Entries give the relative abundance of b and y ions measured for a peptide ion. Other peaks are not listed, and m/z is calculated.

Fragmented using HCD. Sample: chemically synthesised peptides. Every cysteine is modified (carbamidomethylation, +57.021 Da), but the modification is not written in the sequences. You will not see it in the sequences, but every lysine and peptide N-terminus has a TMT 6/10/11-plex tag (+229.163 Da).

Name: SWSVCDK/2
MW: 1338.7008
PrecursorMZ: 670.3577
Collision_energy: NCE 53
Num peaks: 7
317.2022 100 b1
376.2757 38 y1
491.3027 6 y2
503.2816 27 b2
590.3136 23 b3
651.3333 8 y3
689.3820 2 b4

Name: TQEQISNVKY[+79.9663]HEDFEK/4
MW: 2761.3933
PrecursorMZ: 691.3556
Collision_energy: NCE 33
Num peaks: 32
331.2179 5 b1
376.2757 52 y1
459.2765 15 b2
505.3183 37 y2
517.2612 22 y6++
545.2725 11 y8+++
578.2952 15 y9+++
588.3190 24 b3
616.3096 9 y10+++
622.9887 41 b11+++
638.7761 10 y7++
645.3203 22 y11+++
652.3867 49 y3
666.0029 87 b12+++
683.0149 6 y12+++
704.3452 100 b13+++
716.3776 71 b4
753.3680 23 b14+++
767.4137 59 y4
796.3822 7 b15+++
817.4050 41 y8++
829.4617 21 b5
865.4500 32 b10++
866.9392 12 y9++
896.4563 35 y5
916.4937 10 b6
923.9607 17 y10++
933.9794 13 b11++
967.4767 33 y11++
1024.0187 9 y12++
1030.5366 13 b7
1033.5151 9 y6

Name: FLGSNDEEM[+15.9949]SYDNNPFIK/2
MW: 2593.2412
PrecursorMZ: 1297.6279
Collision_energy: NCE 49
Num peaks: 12
376.2757 50 y1
377.2386 100 b1
489.3598 22 y2
490.3227 39 b2
547.3442 28 b3
634.3762 13 b4
636.4282 6 y3
733.4810 21 y4
748.4191 13 b5
863.4460 51 b6
992.4886 18 b7
1121.5312 11 b8

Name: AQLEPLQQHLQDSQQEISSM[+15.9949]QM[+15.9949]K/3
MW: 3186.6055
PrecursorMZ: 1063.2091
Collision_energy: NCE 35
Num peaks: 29
301.2073 12 b1
376.2757 14 y1
429.2659 21 b2
523.3112 3 y2
542.3500 20 b3
637.8564 27 b9++
651.3697 3 y3
671.3926 100 b4
694.3984 14 b10++
758.4277 13 b11++
768.4453 9 b5
815.9412 18 b12++
859.4572 6 b13++
881.5294 27 b6
885.4371 2 y5
923.4865 7 b14++
972.4692 6 y6
987.5157 7 b15++
1009.5880 36 b7
1052.0370 10 b16++
1085.5532 3 y7
1108.5791 2 b17++
1137.6465 48 b8
1152.0951 1 b18++
1195.6111 2 b19++
1274.7054 11 b9
1387.7896 4 b10
1515.8481 2 b11
1630.8750 2 b12

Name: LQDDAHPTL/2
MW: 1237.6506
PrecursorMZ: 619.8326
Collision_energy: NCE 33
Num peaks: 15
132.1019 1 y1
233.1496 23 y2
330.2024 100 y3
343.2543 7 b1
455.2350 37 b6++
467.2613 4 y4
471.3128 5 b2
503.7614 6 b7++
538.2984 8 y5
554.2852 16 b8++
586.3398 14 b3
653.3253 3 y6
701.3668 57 b4
772.4039 76 b5
909.4628 81 b6

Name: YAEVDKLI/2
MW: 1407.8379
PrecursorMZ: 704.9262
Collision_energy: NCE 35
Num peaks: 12
393.2336 55 b1
464.2707 32 b2
582.8369 51 b6++
593.3132 54 b3
602.4438 100 y3
639.3789 48 b7++
692.3817 22 b4
717.4708 25 y4
807.4086 87 b5
816.5392 19 y5
945.5818 14 y6
1016.6190 26 y7

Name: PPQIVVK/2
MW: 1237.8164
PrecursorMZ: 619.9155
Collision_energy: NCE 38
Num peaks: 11
327.2230 16 b1
376.2757 100 y1
475.3441 58 y2
552.3343 37 b3
574.4125 61 y3
665.4184 45 b4
687.4966 29 y4
764.4868 38 b5
815.5552 12 y5
863.5552 26 b6
912.6080 79 y6

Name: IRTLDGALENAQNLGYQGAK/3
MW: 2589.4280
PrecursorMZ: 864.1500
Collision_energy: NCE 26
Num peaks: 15
376.2757 14 y1
414.7607 43 b5++
504.3343 57 y3
632.3929 43 y4
656.8748 14 b10++
692.3933 29 b11++
756.4226 43 b12++
795.4562 29 y5
813.4441 86 b13++
852.4777 100 y6
869.9861 100 b14++
898.4968 43 b15++
965.5618 14 y7
980.0285 29 b16++
1044.0577 29 b17++

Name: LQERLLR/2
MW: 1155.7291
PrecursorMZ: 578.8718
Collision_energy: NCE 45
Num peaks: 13
175.1190 100 y1
288.2030 10 y2
343.2543 37 b1
378.7319 23 b4++
401.2871 18 y3
471.3128 43 b2
491.8160 5 b6++
557.3882 6 y4
600.3555 27 b3
686.4308 3 y5
756.4565 11 b4
814.4894 3 y6
869.5406 4 b5